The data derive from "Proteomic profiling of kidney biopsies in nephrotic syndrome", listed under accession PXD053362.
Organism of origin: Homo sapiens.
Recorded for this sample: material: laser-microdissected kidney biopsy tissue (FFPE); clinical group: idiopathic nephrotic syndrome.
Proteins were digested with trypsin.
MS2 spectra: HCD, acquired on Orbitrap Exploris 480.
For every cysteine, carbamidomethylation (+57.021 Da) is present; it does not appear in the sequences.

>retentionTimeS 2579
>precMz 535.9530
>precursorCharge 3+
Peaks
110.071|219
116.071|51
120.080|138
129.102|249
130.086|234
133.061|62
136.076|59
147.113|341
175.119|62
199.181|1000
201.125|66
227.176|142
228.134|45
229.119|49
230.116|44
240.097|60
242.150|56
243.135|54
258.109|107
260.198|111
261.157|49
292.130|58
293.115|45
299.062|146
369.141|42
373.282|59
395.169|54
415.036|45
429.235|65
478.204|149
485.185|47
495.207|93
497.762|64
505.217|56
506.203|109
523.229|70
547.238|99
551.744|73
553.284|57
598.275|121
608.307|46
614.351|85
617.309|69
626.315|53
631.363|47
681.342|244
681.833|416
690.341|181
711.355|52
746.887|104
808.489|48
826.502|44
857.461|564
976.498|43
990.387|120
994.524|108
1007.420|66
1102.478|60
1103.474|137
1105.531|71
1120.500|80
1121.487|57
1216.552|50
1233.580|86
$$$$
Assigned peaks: 147.113: y1+; 260.198: y2+; 373.282: y3+; 631.363: y5+; 857.461: y7+; 429.235: y7++; 994.524: y8+; 497.762: y8++; 626.315: y10++; 690.341: y11++; 746.887: y12++; 227.176: b2+; 1233.580: b10+; 129.102: y1-H2O+; 130.086: y1-NH3+; 976.498: y8-H2O+; 553.284: y9-NH3++; 617.309: y10-H2O++; 681.342: y11-H2O++; 681.833: y11-NH3++; 1216.552: b10-NH3+; 199.181: a2+; 240.097: int. QE-H2O; 242.150: int. IQ; 243.135: int. EL; 258.109: int. QE; 395.169: int. EQH; 485.185: int. PEEE; 523.229: int. QEQH; 598.275: int. PEEEL; 711.355: int. PEEELI; 110.071: H immonium
Leading candidate: LIQEQHPEEELIK, confident, 99%
Mods: none | Molecular formula: C71H116N18O24 | Protein match: Spectrin alpha chain, non-erythrocytic 1 (SPTAN1, Q13813) | Observed mass: 1604.837 Da